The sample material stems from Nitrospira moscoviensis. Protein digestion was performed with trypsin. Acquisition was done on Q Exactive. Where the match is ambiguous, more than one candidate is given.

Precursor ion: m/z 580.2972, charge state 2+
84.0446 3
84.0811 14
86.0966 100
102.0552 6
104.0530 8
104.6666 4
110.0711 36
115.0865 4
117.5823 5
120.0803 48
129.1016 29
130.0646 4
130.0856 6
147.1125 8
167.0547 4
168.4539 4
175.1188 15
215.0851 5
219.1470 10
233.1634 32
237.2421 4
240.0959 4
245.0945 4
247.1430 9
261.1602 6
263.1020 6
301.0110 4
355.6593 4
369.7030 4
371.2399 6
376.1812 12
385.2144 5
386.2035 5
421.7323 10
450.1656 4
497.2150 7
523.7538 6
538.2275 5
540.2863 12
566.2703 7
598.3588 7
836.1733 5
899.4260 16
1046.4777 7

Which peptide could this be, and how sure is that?
IFDMLHQQK, probability 99%

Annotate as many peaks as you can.
147.1125 y1 | 540.2863 y4 | 899.4260 y7 | 523.7538 y8 2+ | 261.1602 b2 | 376.1812 b3 | 129.1016 y1-H2O | 130.0856 y1-NH3 | 385.2144 y3-H2O | 386.2035 y3-NH3 | 233.1634 a2 | 263.1020 internal FD | 497.2150 internal DMLH | 84.0446 Q-NH3 immonium | 84.0811 K-NH3 immonium | 86.0966 L/I immonium | 104.0530 M immonium | 110.0711 H immonium | 120.0803 F immonium

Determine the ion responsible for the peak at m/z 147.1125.
The m/z 147.1125 peak is y1, meaning the last residue (K), charge 1+.

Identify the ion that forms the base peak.
The annotation at m/z 86.0966 is L/I immonium, which stands for the immonium ion of leucine or isoleucine.